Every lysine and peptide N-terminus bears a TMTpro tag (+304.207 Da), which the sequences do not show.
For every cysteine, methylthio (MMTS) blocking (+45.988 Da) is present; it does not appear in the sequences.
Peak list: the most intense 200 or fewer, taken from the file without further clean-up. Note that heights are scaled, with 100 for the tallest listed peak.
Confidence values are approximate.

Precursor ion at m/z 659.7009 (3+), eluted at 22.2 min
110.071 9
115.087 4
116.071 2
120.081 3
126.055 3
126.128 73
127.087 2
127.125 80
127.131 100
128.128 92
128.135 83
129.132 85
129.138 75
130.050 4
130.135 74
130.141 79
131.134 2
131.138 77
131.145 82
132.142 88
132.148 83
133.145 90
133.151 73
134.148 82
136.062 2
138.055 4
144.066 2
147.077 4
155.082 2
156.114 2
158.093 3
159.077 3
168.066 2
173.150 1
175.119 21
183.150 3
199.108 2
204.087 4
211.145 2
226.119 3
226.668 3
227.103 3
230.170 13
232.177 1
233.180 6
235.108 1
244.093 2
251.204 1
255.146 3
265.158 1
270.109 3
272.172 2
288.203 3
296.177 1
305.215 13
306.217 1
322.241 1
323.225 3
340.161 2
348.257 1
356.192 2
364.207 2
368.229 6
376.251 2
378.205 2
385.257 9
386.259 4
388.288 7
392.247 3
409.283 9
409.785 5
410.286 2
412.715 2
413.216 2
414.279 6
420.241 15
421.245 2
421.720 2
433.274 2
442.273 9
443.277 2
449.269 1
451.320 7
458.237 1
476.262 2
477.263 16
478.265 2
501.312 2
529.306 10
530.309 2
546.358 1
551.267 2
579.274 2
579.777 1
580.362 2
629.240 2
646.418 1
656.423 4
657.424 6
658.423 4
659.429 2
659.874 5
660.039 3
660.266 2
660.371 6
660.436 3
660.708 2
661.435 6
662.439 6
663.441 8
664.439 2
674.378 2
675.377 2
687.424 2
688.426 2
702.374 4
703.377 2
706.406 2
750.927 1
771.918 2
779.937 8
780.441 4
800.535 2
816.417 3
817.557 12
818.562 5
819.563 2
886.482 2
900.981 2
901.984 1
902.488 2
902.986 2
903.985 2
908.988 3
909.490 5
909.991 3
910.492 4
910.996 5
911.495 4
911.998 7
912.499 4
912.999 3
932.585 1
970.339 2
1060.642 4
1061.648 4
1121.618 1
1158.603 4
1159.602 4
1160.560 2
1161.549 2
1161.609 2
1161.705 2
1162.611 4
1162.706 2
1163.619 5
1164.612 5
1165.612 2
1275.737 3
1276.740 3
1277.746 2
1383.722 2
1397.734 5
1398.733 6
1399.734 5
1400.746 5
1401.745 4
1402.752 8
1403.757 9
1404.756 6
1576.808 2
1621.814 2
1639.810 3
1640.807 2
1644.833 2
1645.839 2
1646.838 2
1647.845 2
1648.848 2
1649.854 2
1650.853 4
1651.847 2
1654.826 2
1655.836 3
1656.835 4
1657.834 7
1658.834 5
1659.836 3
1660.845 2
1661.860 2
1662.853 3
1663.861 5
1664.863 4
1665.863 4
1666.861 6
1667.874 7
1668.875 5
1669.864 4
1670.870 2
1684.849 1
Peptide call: DGPQNTGADKPLR, 0.99
Explained intensity: 75% | From protein: Far upstream element-binding protein 1 (FUBP1, Q96AE4) | Measured neutral mass: 1976.081 Da | Order not fixed by the main ion series: P3-Q4, G7-A8
Matched peaks: 126.128 reporter; 127.125 reporter; 127.131 reporter; 128.128 reporter; 128.135 reporter; 129.132 reporter; 129.138 reporter; 130.135 reporter; 130.141 reporter; 131.134 reporter; 131.138 reporter; 131.145 reporter; 132.142 reporter; 132.148 reporter; 133.145 reporter; 133.151 reporter; 134.148 reporter; 158.093 y(1)-NH3; 175.119 y(1); 244.093 int GAD; 288.203 y(2); 305.215 intact tag; 306.217 intact tag isotope; 340.161 int PQN; 368.229 y(3)-NH3; 385.257 y(3); 386.259 y(3) isotope; 392.247 a(1); 409.283 y(4)²⁺; 409.785 y(4)²⁺ isotope; 410.286 y(4)²⁺ 2nd isotope; 420.241 b(1); 421.245 b(1) isotope; 449.269 a(2); 477.263 b(2); 478.265 b(2) isotope; 674.378 a(4); 702.374 b(4); 703.377 b(4) isotope; 750.927 y(11)²⁺; 800.535 y(4)-NH3; 816.417 b(5); 817.557 y(4); 818.562 y(4) isotope; 819.563 y(4) 2nd isotope; 932.585 y(5); 1060.642 y(7); 1061.648 y(7) isotope; 1160.560 b(9); 1275.737 y(9); 1276.740 y(9) isotope; 1277.746 y(9) 2nd isotope

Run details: Sample origin: Homo sapiens. Sample conditions: strain: LNCaP; material: nuclear lysate. For digestion, trypsin was used. Instrument: Orbitrap Exploris 480; fragmentation: HCD.